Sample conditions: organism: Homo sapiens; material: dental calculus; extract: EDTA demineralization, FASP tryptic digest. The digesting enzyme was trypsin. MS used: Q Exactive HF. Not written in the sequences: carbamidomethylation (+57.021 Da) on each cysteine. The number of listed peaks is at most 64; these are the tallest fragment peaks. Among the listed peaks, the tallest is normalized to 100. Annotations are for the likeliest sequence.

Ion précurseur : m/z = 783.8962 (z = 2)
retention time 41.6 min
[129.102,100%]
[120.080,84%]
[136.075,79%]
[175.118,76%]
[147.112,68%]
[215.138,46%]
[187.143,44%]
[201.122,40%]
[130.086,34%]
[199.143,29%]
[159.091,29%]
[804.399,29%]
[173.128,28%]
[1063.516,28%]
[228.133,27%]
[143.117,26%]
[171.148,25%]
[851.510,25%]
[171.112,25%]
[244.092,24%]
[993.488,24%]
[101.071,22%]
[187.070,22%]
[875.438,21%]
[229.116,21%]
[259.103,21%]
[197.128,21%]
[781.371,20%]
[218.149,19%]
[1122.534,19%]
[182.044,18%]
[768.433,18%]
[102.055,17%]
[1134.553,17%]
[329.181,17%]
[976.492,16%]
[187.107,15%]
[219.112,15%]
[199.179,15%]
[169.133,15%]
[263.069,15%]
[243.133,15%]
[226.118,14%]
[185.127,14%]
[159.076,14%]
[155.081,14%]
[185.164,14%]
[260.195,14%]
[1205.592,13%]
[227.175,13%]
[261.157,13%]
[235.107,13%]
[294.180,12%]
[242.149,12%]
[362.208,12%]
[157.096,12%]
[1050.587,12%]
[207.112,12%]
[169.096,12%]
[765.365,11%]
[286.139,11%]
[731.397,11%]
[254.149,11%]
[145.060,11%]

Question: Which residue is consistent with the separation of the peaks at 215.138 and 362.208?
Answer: Gap of 147.070 observed, consistent with residue mass 147.068 for phenylalanine (F).

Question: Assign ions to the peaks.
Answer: 102.055 = imm. E, 120.080 = imm. F, 175.118 = y1, 187.143 = a2, 197.128 = b2-H2O, 215.138 = b2, 242.149 = int. GAI, 362.208 = b3, 804.399 = y7, 875.438 = y8, 976.492 = y9, 1063.516 = y10, 1134.553 = y11, 1205.592 = y12

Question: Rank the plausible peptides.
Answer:
#1 TIFAASTAGAIVCER (99%)